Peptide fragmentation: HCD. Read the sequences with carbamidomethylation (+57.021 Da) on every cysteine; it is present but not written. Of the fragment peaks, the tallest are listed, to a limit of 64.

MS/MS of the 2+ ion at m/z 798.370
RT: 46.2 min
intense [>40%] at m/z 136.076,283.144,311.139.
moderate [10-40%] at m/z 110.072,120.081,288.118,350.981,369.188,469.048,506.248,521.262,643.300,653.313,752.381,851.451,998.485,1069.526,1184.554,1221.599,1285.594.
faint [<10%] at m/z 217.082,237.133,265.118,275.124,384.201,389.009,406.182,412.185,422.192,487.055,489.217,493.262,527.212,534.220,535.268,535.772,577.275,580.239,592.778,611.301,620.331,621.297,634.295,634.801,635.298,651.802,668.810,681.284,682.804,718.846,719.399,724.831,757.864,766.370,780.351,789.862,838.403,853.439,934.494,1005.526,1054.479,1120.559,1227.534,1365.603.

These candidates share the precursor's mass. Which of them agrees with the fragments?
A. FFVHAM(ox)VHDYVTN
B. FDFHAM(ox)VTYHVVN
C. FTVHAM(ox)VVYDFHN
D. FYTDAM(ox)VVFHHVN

Choose D, FYTDAM(ox)VVFHHVN.

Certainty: 99%
What each peak is: y3 = 369.188, y4 = 506.248, y5 = 653.313, y6 = 752.381, y7 = 851.451, y8 = 998.485, y9 = 1069.526, y9^2+ = 535.268, y10 = 1184.554, y10^2+ = 592.778, y11 = 1285.594, y11^2+ = 643.300, y12^2+ = 724.831, b2 = 311.139, b3 = 412.185, b4 = 527.212, b10 = 1227.534, b11^2+ = 682.804, y4-NH3 = 489.217, y9-CH4SO = 1005.526, y11-CH4SO = 1221.599, y11-CH4SO^2+ = 611.301, y11-H2O^2+ = 634.295, b5-H2O = 580.239, b6-CH4SO = 681.284, b7-CH4SO = 780.351, a2 = 283.144, p-CH4SO^2+ = 766.370, p-NH3^2+ = 789.862, internal TD = 217.082, internal HV = 237.133, internal YT = 265.118, internal HH = 275.124, internal TDA = 288.118, internal VFH = 384.201, internal FHH = 422.192, internal VFHH = 521.262, H immonium = 110.072, F immonium = 120.081, Y immonium = 136.076, y9^2+ 13C = 535.772, y11-H2O^2+ 13C = 634.801